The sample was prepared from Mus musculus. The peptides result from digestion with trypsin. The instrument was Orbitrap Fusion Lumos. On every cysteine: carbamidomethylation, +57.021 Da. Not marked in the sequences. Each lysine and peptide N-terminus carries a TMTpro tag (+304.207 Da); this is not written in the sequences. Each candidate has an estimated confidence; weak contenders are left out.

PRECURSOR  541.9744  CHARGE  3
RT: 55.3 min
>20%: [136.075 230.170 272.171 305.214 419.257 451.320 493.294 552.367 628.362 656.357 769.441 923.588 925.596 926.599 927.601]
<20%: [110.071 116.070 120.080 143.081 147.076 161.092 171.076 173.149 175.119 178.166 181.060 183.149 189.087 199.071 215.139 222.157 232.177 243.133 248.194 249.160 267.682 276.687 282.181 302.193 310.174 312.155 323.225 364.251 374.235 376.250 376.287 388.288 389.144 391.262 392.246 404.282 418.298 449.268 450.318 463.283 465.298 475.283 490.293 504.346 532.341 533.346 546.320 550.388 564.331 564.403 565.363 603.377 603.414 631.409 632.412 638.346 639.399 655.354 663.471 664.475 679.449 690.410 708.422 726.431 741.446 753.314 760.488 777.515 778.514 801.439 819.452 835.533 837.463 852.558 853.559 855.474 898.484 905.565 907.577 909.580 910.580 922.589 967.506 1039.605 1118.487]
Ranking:
1) STYIESSTK, 99%
Source protein: Putative lipid scramblase CLPTM1 (Clptm1, Q8VBZ3) | Organism: Mus musculus | Observed mass: 1622.901 Da | Stretches of unproven order: none
Explained peaks:
m/z 136.075: Imm-Y
m/z 161.092: internal ST-28
m/z 171.076: internal ST-18
m/z 189.087: internal ST
m/z 215.139: internal IE-28
m/z 243.133: internal IE
m/z 267.682: y2-18^2+
m/z 276.687: y2^2+
m/z 305.214: whole tag
m/z 364.251: a1
m/z 392.246: b1
m/z 451.320: y1
m/z 465.298: a2
m/z 475.283: b2-18
m/z 493.294: b2
m/z 552.367: y2
m/z 628.362: a3
m/z 638.346: b3-18
m/z 639.399: y3
m/z 656.357: b3
m/z 708.422: y4-18
m/z 726.431: y4
m/z 741.446: a4
m/z 769.441: b4
m/z 837.463: y5-18
m/z 855.474: y5
m/z 898.484: b5
m/z 967.506: b6-18